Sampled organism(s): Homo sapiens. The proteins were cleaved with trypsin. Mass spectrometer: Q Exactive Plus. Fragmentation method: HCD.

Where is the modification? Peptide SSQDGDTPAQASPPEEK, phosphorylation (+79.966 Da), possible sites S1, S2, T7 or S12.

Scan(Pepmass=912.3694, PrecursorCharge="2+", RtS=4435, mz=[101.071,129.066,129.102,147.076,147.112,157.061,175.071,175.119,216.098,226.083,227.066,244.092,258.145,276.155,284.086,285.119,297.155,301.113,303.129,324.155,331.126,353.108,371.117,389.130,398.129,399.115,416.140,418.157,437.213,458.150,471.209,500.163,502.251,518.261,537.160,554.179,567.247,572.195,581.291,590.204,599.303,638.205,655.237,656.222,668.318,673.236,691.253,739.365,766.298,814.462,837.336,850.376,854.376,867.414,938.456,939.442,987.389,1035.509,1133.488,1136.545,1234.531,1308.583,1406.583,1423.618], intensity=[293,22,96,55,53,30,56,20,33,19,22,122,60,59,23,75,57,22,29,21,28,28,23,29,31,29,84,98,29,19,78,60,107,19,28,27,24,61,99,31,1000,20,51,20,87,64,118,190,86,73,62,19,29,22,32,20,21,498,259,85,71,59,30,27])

Placement on S12 fits b7 at 691.253, y6 at 766.298 and y10 at 1133.488; placement on T7 does not. Judged by b4 at 418.157, b7 at 691.253 and y10 at 1133.488, the fit is to S12 and not to S2. Agreement with b4 at 418.157, b7 at 691.253 and y10 at 1133.488 is found for S12 but not for S1. The position is S12, as in SSQDGDTPAQAS[Phospho]PPEEK.

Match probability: 99%
Fragment ions: Q immonium = 101.07, y1-H2O = 129.10, a2 = 147.08, y1 = 147.11, b2-H2O = 157.06, b2 = 175.07, internal SQ = 216.10, internal QD = 244.09, y2-H2O = 258.15, y2 = 276.16, b3-H2O = 285.12, internal PAQ = 297.16, internal QDG = 301.11, b3 = 303.13, internal PPE = 324.16, internal SQD = 331.13, internal DGDT = 389.13, internal QDGD = 416.14, b4 = 418.16, b5-NH3 = 458.15, y4 = 502.25, y10-H3PO4 2+ = 518.26, y10 2+ = 567.25, b6-H2O = 572.20, y5-H2O = 581.29, b6 = 590.20, y5 = 599.30, y6-H3PO4 = 668.32, b7-H2O = 673.24, b7 = 691.25, y7-H3PO4 = 739.37, y6 = 766.30, y7 = 837.34, y8-H3PO4 = 867.41, y9-H3PO4 = 938.46, y10-H3PO4 = 1035.51, y10 = 1133.49, y11-H3PO4 = 1136.55, y11 = 1234.53, y13 = 1406.58, y14-H3PO4 = 1423.62